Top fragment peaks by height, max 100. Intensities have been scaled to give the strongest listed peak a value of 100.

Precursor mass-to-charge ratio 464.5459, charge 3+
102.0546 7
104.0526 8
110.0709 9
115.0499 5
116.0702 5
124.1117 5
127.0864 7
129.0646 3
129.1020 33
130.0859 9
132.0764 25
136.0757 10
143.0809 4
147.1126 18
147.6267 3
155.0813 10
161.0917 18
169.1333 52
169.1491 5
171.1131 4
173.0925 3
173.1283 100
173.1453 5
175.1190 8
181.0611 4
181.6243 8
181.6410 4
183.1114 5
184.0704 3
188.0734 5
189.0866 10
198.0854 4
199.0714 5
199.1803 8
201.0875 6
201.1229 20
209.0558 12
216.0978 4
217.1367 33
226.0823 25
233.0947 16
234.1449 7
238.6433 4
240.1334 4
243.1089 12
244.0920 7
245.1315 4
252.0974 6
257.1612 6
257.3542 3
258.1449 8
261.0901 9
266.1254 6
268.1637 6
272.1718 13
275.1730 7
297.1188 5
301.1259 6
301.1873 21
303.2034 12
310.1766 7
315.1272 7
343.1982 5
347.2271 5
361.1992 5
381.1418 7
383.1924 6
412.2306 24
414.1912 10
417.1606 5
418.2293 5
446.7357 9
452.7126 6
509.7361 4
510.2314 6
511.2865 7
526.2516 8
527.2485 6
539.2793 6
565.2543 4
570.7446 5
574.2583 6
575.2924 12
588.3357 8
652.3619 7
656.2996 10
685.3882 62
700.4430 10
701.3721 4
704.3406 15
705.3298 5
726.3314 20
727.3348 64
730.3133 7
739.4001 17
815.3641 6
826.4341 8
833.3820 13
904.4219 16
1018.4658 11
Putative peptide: LMENAEEYHQK
Certainty: high, 99%
PTMs: none
Error: -2.0 ppm
Share of listed intensity explained: 24%
Bond coverage: 9 of 10
Neutral mass: 1390.616 Da
Order taken from the database: L1-M2
Peak identities: y1 (147.11); y2 (275.17); y3 (412.23); y4 (575.29); y5 (704.34); y6 (833.38); y7 (904.42); y7(2+) (452.71); y8 (1018.47); y8(2+) (509.74); y9(2+) (574.26); b2 (245.13); y1-H2O (129.10); y1-NH3 (130.09); y2-H2O (257.16); y2-NH3 (258.14); y6-H2O (815.36); y9-H2O(2+) (565.25); a2 (217.14); E immonium (102.05); M immonium (104.05); H immonium (110.07); Y immonium (136.08)

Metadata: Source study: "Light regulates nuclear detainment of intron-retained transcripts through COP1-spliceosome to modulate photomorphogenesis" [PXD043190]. The sample was obtained from Arabidopsis thaliana. Experimental condition: genotype: DCS3 overexpression (HA tag); treatment: immunoprecipitation bait DCS3 (HA tag). Proteolytic enzyme: trypsin. Tandem mass spectra were obtained on Orbitrap Fusion by means of HCD fragmentation.